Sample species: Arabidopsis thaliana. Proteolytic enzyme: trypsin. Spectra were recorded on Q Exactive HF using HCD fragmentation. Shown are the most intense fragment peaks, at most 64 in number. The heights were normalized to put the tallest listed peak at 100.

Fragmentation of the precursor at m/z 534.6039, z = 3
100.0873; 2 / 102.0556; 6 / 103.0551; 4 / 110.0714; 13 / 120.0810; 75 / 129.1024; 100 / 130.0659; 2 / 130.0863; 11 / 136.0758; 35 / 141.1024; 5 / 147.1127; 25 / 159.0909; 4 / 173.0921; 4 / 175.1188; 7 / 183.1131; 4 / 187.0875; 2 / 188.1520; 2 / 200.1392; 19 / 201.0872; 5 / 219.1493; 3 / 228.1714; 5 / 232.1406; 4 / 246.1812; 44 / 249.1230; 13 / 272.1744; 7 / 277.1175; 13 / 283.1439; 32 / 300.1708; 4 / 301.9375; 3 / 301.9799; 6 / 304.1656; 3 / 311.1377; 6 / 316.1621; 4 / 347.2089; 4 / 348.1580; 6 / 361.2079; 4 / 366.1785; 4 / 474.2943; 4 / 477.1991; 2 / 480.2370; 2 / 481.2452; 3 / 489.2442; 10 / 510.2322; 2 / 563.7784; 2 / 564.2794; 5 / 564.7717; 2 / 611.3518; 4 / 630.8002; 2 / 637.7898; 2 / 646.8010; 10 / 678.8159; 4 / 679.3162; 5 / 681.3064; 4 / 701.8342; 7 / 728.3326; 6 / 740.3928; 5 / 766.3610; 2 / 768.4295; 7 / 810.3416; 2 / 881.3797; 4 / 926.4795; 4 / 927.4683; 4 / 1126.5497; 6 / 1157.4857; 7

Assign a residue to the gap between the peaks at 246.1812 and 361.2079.
Taking the difference yields 115.0267, in agreement with aspartate (D), residue mass 115.0269.

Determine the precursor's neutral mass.
A neutral mass of 1600.790 Da follows from (m/z − 1.00728) × 3.

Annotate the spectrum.
y1 147.1127 | y2 246.1812 | y3 361.2079 | y4 474.2943 | y5 611.3518 | y6 740.3928 | y7 926.4795 | y9 1126.5497 | y9 2+ 563.7784 | y11 2+ 701.8342 | b2 200.1392 | b3 347.2089 | b11 2+ 678.8159 | y1-H2O 129.1024 | y1-NH3 130.0863 | y2-H2O 228.1714 | b2-NH3 183.1131 | internal FEA 348.1580 | internal HID 366.1785 | internal FEAE 477.1991 | immonium E 102.0556 | immonium H 110.0714 | immonium F 120.0810 | immonium W 159.0909 | b11 2+ M+1 679.3162

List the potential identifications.
AKFEAEWEHIDVK (very high, 99%)